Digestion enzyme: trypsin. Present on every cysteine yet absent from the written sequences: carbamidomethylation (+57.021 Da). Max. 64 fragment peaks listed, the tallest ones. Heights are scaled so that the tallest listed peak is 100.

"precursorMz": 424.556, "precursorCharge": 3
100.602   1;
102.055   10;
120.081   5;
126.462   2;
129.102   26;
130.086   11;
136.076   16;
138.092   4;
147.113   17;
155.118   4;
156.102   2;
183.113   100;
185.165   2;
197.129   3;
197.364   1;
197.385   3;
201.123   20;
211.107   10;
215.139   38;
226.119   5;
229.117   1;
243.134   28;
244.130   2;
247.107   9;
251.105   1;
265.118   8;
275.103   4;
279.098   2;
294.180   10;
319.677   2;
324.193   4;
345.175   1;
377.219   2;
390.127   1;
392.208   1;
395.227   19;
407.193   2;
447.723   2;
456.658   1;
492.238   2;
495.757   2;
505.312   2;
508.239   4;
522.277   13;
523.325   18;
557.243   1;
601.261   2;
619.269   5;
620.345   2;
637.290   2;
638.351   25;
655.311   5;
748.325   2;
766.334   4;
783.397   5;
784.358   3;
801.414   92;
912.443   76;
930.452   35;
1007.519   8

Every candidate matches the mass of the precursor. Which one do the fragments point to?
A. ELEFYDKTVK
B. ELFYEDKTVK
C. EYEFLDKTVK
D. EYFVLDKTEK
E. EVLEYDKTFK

E
The counts of b and y ions that match are 2 for A, 2 for B, 1 for C, 1 for D and 10 for E.

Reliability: confident
Peak labels: 102.06 [a1], 120.08 [immonium F], 129.10 [y1-H2O], 130.09 [y1-NH3], 136.08 [immonium Y], 147.11 [y1], 201.12 [a2], 211.11 [b2-H2O], 215.14 [internal LE-CO], 229.12 [b2], 243.13 [internal LE], 244.13 [internal DK], 279.10 [internal YD], 294.18 [y2], 319.68 [y5^2+], 324.19 [b3-H2O], 345.18 [internal DKT], 377.22 [y3-H2O], 392.21 [y6-H2O^2+], 395.23 [y3], 407.19 [internal YDK], 505.31 [y4-H2O], 508.24 [internal YDKT], 522.28 [y8^2+], 523.33 [y4], 620.35 [y5-H2O], 638.35 [y5], 783.40 [y6-H2O], 801.41 [y6], 912.44 [y7-H2O], 930.45 [y7]